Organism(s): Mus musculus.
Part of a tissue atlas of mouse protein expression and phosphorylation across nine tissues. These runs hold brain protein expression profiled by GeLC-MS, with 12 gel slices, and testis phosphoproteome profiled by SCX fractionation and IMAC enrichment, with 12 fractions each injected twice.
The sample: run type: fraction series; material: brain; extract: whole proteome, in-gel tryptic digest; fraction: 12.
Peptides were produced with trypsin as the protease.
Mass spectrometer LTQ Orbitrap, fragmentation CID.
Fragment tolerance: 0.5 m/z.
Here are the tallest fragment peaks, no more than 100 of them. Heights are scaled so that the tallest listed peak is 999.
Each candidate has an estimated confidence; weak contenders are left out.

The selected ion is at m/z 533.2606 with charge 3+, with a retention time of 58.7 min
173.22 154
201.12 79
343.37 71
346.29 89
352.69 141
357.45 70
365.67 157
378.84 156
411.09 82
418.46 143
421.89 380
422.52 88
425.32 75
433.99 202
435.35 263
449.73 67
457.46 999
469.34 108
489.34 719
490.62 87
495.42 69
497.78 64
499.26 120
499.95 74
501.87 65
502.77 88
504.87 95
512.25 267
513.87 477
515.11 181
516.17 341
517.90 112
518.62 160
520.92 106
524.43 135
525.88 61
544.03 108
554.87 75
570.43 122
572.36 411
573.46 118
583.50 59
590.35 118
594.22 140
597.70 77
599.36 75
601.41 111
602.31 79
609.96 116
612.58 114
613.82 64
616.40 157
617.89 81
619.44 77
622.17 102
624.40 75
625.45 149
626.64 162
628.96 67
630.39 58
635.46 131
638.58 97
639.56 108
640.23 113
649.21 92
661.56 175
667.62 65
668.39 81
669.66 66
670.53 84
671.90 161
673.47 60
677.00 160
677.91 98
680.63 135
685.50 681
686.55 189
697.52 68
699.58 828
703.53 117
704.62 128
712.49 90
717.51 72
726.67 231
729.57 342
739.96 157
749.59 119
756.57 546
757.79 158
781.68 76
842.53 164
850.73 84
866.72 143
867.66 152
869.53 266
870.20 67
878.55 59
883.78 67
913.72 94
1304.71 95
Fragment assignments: 572.36 is y4 | 685.50 is y5 | 343.37 is y5++ | 756.57 is y6 | 378.84 is y6++ | 869.53 is y7 | 435.35 is y7++ | 499.26 is y8++ | 570.43 is y10++ | 699.58 is y12++ | 201.12 is b2 | 601.41 is b6 | 729.57 is b7 | 365.67 is b7++ | 842.53 is b8 | 421.89 is b8++ | 913.72 is b9 | 513.87 is b10++ | 1304.71 is b12 | 726.67 is b13++ | 668.39 is y5-NH3 | 525.88 is y9-H2O++ | 583.50 is b6-H2O | 717.51 is b13-H2O++ | 173.22 is a2 | 457.46 is y3 or b9++ | 573.46 is y4 isotope | 686.55 is y5 isotope
Candidate sequences:
* TVEEAAQLALDYM[Oxidation]K (fairly confident)
Modified residues: oxidation on M13 | Formula: C69H112N16O25S | Calculated monoisotopic mass: 1596.7705 Da | Matched intensity: 46% | Backbone bonds with an ion: 9 of 13 | From protein: Isoaspartyl peptidase/L-asparaginase (Asrgl1, Q8C0M9) | Location: 260-273 | Neutral mass: 1596.760 Da | Order not shown by the fragments: T1-V2, D11-Y12